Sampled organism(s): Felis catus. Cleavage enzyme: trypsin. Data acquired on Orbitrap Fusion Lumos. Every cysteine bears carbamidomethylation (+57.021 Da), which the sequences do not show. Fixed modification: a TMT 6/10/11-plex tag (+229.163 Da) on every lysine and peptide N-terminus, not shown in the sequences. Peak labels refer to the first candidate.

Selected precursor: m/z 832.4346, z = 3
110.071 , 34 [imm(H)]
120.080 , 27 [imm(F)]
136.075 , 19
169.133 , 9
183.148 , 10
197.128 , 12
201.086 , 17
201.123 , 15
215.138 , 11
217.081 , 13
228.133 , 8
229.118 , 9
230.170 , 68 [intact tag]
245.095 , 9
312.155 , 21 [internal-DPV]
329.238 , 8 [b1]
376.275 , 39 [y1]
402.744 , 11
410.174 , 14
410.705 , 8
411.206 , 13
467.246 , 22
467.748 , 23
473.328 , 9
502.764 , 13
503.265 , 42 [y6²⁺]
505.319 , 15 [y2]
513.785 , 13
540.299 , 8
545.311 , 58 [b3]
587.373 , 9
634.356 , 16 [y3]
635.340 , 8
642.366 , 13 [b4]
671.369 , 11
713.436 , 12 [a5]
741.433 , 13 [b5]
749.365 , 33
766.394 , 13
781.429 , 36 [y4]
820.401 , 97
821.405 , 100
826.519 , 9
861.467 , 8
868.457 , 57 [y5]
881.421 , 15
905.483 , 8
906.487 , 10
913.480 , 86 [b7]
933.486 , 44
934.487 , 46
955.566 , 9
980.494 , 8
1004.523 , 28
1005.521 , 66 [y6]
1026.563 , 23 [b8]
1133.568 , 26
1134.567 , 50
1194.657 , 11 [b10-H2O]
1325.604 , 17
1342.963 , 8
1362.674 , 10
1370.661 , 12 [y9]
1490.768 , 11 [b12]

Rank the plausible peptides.
VTDPVGDIVSFMHSFEEK - 99%

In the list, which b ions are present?
b1, b3, b4, b5, b7, b8 and b12.

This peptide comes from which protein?
UBX domain-containing protein (FAF2, A0ABI7ZLQ4), residues 129 to 146.

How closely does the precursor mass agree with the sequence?
Calculated m/z 832.4346 implies an error of 0.0 ppm.

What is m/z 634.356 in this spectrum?
m/z 634.356 corresponds to y3, i.e. the last 3 residues (EEK), charge 1+.